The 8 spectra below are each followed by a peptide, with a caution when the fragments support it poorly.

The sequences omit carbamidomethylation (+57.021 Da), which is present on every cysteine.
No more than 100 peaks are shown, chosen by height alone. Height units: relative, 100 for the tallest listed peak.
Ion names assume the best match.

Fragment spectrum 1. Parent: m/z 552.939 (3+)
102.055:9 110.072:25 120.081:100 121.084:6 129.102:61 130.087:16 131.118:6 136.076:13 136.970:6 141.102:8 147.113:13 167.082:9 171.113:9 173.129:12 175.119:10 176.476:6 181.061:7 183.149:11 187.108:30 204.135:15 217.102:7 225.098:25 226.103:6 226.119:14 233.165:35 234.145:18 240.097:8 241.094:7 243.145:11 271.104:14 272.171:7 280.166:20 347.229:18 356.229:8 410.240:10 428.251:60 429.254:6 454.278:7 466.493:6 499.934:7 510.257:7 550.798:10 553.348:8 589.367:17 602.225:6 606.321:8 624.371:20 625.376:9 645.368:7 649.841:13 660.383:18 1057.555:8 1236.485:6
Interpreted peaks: none made
Leading candidate: unknown

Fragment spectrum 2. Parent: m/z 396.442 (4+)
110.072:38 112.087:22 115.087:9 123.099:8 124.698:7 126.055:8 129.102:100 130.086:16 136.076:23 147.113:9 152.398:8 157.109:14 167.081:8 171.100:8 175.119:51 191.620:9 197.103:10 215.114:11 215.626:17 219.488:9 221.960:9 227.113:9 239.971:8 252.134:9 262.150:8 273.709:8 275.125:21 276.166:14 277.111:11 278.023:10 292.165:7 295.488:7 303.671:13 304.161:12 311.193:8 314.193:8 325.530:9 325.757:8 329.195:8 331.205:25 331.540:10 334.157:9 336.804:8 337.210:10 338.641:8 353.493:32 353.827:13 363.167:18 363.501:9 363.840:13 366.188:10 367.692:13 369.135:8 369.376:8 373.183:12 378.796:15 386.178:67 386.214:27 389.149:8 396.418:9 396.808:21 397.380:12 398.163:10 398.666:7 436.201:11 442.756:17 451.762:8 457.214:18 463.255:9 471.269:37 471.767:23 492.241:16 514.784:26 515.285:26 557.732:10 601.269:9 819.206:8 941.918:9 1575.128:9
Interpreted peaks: 175.119 -> y1 +R, 304.161 -> y2 +E, 386.178 -> b4, 457.214 -> b5 +A, 601.269 -> b7 +SG, 157.109 -> y1-H2O, 373.183 -> y3-H3PO4, 386.214 -> y6-H3PO4²⁺, 442.756 -> y7-H3PO4²⁺, 471.269 -> y8-H3PO4²⁺, 514.784 -> y9-H3PO4²⁺, 197.103 -> b2-NH3, 112.087 -> R-NH3 immonium, 471.767 -> y8-H3PO4²⁺ 13C, 515.285 -> y9-H3PO4²⁺ 13C
Leading candidate: GRGDASGLKRNS[+79.9663]ER
Confidence: 0.99
Lower-ranked matches: -

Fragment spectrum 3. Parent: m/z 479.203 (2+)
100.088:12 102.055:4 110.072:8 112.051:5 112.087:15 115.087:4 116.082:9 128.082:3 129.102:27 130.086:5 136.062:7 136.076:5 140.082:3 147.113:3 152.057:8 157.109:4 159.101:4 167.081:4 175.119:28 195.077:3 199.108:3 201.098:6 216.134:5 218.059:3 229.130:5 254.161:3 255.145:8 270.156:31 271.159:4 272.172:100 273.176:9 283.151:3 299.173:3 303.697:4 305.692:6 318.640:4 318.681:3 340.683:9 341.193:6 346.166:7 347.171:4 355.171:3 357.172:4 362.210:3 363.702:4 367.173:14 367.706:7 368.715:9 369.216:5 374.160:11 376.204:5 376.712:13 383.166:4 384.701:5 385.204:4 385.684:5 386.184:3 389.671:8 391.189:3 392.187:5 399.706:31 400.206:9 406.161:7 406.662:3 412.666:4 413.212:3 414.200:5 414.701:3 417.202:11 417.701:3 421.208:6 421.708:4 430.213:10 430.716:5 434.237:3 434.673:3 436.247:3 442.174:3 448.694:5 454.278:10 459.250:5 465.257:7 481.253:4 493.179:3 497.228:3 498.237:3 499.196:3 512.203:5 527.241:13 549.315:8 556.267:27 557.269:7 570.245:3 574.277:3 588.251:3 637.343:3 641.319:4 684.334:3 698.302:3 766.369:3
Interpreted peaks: none made
Leading candidate: unknown

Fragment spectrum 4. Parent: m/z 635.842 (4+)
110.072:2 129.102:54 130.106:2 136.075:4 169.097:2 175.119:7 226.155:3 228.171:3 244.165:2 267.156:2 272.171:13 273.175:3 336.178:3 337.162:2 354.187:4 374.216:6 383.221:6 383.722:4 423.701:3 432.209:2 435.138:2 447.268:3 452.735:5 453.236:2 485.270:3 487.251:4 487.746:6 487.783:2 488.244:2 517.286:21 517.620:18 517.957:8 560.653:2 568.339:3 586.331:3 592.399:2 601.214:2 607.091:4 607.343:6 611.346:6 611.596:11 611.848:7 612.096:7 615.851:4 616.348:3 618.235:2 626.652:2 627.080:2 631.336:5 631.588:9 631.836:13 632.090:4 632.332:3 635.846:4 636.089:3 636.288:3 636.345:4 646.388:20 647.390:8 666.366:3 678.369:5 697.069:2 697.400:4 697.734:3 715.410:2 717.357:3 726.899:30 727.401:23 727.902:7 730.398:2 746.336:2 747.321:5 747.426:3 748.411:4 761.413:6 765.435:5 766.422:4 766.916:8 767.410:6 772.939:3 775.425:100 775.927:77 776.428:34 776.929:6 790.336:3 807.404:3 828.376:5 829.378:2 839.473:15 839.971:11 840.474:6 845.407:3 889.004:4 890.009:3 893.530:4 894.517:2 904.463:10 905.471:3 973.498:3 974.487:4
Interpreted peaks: none made
Leading candidate: no confident match

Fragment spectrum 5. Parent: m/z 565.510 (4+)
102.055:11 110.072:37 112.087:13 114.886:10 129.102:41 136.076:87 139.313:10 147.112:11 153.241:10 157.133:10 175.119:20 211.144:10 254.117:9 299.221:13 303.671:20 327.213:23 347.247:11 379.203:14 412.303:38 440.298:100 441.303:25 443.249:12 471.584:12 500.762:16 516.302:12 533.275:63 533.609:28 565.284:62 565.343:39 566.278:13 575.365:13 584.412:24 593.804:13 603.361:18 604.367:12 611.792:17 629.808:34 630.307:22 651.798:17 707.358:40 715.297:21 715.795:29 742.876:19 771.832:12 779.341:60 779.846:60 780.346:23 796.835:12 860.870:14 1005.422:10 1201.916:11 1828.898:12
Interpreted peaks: none made
Leading candidate: no reliable match

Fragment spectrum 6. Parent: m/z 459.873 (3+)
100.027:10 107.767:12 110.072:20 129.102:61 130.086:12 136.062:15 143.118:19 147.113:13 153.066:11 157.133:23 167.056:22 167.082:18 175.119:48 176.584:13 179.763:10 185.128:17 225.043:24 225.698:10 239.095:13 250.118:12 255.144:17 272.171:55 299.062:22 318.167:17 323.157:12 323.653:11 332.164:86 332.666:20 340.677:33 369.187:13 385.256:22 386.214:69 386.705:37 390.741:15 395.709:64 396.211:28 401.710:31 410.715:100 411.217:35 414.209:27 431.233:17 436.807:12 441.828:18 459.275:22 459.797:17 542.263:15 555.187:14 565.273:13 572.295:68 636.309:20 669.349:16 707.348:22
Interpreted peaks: none made
Leading candidate: not identified

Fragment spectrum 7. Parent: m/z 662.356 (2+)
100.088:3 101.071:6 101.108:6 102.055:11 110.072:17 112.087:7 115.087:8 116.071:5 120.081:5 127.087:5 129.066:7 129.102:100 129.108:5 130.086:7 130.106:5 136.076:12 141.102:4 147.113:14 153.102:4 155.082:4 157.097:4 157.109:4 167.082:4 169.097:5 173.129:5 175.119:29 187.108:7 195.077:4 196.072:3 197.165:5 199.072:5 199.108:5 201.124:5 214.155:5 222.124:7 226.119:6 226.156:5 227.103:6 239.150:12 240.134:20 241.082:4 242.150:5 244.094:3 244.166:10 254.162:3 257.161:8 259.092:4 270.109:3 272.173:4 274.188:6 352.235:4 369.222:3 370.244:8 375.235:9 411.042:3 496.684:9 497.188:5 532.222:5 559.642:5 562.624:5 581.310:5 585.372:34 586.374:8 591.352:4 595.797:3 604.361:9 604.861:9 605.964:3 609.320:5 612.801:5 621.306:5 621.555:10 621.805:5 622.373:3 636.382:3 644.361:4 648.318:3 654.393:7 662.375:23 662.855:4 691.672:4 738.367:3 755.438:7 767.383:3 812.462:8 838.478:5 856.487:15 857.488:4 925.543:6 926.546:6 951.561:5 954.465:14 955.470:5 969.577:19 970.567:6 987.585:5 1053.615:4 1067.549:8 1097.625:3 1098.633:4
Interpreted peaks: 175.119 -> y1 +R, 274.188 -> y2 +V, 375.235 -> y3 +T, 585.372 -> y5 +PI, 954.465 -> y8 +TTS[+79.9663], 1067.549 -> y9 +I, 257.161 -> b2 +KQ, 370.244 -> b3 +I, 157.109 -> y1-H2O, 654.393 -> y6-H3PO4, 755.438 -> y7-H3PO4, 856.487 -> y8-H3PO4, 969.577 -> y9-H3PO4, 1097.625 -> y10-H3PO4, 239.150 -> b2-H2O, 240.134 -> b2-NH3, 352.235 -> b3-H2O, 101.108 -> a1, 101.071 -> Q immonium, 112.087 -> R-NH3 immonium, 586.374 -> y5 13C, 857.488 -> y8-H3PO4 13C, 955.470 -> y8 13C, 970.567 -> y9-H3PO4 13C, 1098.633 -> y10-H3PO4 13C
Leading candidate: KQITTS[+79.9663]PITVR
Confidence: 0.95
Lower-ranked matches: -

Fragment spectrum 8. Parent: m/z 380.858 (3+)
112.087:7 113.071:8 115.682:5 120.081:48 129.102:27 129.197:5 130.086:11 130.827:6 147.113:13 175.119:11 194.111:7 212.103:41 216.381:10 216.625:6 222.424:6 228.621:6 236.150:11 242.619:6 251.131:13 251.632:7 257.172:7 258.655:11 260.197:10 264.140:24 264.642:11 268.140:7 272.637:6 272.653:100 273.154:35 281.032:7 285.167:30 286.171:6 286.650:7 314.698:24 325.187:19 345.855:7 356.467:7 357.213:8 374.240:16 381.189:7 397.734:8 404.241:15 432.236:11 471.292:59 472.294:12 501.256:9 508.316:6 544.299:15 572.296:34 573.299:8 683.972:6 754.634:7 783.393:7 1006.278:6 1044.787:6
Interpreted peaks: none made
Leading candidate: unassigned

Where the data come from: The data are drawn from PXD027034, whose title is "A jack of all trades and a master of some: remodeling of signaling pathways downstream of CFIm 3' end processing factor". Biological source: Homo sapiens. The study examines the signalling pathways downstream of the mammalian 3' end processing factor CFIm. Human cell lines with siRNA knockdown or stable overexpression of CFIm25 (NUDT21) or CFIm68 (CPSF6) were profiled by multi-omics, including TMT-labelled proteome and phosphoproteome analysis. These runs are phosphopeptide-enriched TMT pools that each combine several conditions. Urea lysis, reduction and alkylation, Lys-C/trypsin digestion, C18 desalting, TMT 6-plex labelling, IMAC phosphopeptide enrichment; nano-LC C18 90 min gradient, Q Exactive HF, top-10 data-dependent acquisition. Tandem mass spectra were obtained on Q Exactive HF.